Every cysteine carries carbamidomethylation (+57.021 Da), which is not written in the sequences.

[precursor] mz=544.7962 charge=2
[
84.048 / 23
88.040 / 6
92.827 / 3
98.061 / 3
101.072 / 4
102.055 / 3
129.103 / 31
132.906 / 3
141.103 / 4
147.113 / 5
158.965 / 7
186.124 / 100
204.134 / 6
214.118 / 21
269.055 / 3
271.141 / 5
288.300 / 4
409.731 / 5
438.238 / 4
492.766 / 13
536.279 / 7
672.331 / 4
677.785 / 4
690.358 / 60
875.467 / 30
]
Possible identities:
- NVGKPFNQGK | very strong, 99%
Modified residues: none | Error: +0.4 ppm | Share of listed intensity explained: 78% | Measured neutral mass: 1087.578 Da | Stretches of unproven order: N1-V2, P5-Q8
Fragment matches: y1 = 147.113 | y2 = 204.134 | y6 = 690.358 | y7^2+ = 409.731 | y8 = 875.467 | y8^2+ = 438.238 | b2 = 214.118 | b3 = 271.141 | y1-H2O = 129.103 | a2 = 186.124 | p-NH3^2+ = 536.279 | immonium Q = 101.072

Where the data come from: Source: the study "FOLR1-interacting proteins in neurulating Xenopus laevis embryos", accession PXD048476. Biological source: Xenopus laevis. The study asks how folate receptor 1 (FOLR1) acts during neural tube formation beyond its role in folate transport. FOLR1 was immunoprecipitated from lysates of neurulating Xenopus laevis embryos, and the co-precipitated proteins were identified by LC-MS/MS. Control immunoprecipitations used anti-GFP antibody or normal rabbit IgG. The sample was digested using trypsin. Instrument used: Q Exactive.